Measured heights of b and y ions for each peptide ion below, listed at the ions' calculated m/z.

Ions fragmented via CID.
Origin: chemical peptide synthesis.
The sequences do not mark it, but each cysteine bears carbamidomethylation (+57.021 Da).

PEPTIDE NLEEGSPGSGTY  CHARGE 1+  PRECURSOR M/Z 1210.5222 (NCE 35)
357.177	2	b_3
427.182	4	y_4
484.204	8	y_5
486.219	5	b_4
543.241	3	b_5
581.257	999	y_6
630.273	27	b_6
668.289	76	y_7
725.310	62	y_8
727.326	9	b_7
784.347	23	b_8
854.353	104	y_9
871.379	67	b_9
928.401	31	b_10
983.395	74	y_10
1029.448	125	b_11
1096.479	19	y_11

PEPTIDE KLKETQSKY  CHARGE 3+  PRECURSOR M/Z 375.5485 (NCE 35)
182.081	230	y_1
199.108	15	y_3++
242.186	52	b_2
250.166	3	b_4++
263.137	25	y_4++
310.176	49	y_2
313.661	55	y_5++
397.208	125	y_3
408.235	53	b_7++
442.230	175	y_7++
472.282	603	b_8++
498.772	999	y_8++
499.324	999	b_4
525.267	40	y_4
600.372	14	b_5
626.314	20	y_5
728.430	4	b_6
755.357	24	y_6
815.462	24	b_7

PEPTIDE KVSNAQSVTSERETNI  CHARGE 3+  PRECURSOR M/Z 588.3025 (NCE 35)
215.126	15	b_4++
228.171	25	b_2
246.145	113	y_2
314.674	19	b_6++
315.203	28	b_3
347.193	53	y_3
358.190	46	b_7++
381.193	44	y_6++
407.725	71	b_8++
424.709	66	y_7++
429.246	38	b_4
458.248	231	b_9++
475.233	236	y_8++
476.235	57	y_4
500.283	104	b_5
501.764	106	b_10++
524.767	127	y_9++
566.286	228	b_11++
568.283	355	y_10++
628.341	51	b_6
632.312	111	y_11++
632.336	111	y_5
644.336	167	b_12++
708.857	374	b_13++
715.373	95	b_7
724.852	58	y_13++
759.381	999	b_14++
761.379	193	y_6
768.368	146	y_14++
814.442	135	b_8
848.411	154	y_7
915.489	58	b_9
949.458	220	y_8
1002.521	5	b_10
1048.527	64	y_9
1135.559	2	y_10

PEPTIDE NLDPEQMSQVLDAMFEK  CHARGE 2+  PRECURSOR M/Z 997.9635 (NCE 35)
343.161	23	b_3
423.224	80	y_3
554.264	74	y_4
569.257	14	b_5
625.301	103	y_5
697.315	45	b_6
713.839	18	y_12++
740.328	159	y_6
778.360	8	y_13++
826.887	999	y_14++
828.356	314	b_7
853.412	183	y_7
884.400	357	y_15++
915.388	51	b_8
940.942	35	y_16++
952.481	145	y_8
1043.446	45	b_9
1080.539	71	y_9
1142.515	81	b_10
1167.571	198	y_10
1255.599	68	b_11
1298.612	125	y_11
1370.626	52	b_12
1426.671	61	y_12
1441.663	35	b_13
1555.713	29	y_13
1572.703	68	b_14
1652.766	168	y_14
1719.772	12	b_15
1767.793	38	y_15
1848.814	12	b_16

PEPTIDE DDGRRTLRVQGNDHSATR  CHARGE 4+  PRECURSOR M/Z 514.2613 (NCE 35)
175.119	21	y_1
229.445	1	y_6+++
231.061	2	b_2
234.449	1	b_6+++
272.144	4	b_7+++
276.167	9	y_2
286.151	85	y_5++
286.467	85	y_8+++
288.083	1	b_3
300.646	31	b_5++
324.177	2	b_8+++
329.153	4	y_9+++
343.664	15	y_6++
347.204	74	y_3
351.170	2	b_6++
357.200	4	b_9+++
362.176	3	y_10+++
399.886	3	b_10+++
414.210	5	y_11+++
418.894	82	b_11+++
429.197	6	y_8++
434.236	297	y_4
444.184	23	b_4
451.904	8	y_12+++
456.908	999	b_12+++
485.587	993	y_13+++
485.762	993	b_8++
493.226	37	y_9++
495.250	579	b_13+++
535.297	171	b_9++
537.620	50	y_14+++
540.937	98	b_14+++
569.947	38	b_15+++
571.295	344	y_5
593.626	7	b_16+++
599.326	8	b_10++
600.285	24	b_5
627.309	46	b_17+++
627.837	28	b_11++
647.004	2	y_17+++
677.353	16	y_12++
684.858	23	b_12++
686.322	19	y_6
701.333	2	b_6
727.877	56	y_13++
742.372	38	b_13++
800.365	4	y_7
857.386	3	y_8
883.978	1	y_15++
940.460	1	b_17++
985.445	1	y_9
1084.513	2	y_10

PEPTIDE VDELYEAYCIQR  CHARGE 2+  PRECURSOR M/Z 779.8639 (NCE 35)
303.178	139	y_2
344.145	99	b_3
416.262	169	y_3
457.229	165	b_4
470.221	9	y_7++
551.753	25	y_8++
576.292	907	y_4
608.295	20	y_9++
620.293	266	b_5
672.816	72	y_10++
730.330	17	y_11++
739.356	999	y_5
749.335	298	b_6
810.393	736	y_6
820.372	409	b_7
939.435	902	y_7
983.436	476	b_8
1102.499	663	y_8
1143.466	149	b_9
1215.583	90	y_9
1256.550	157	b_10
1344.625	14	y_10
1384.609	177	b_11
1459.652	2	y_11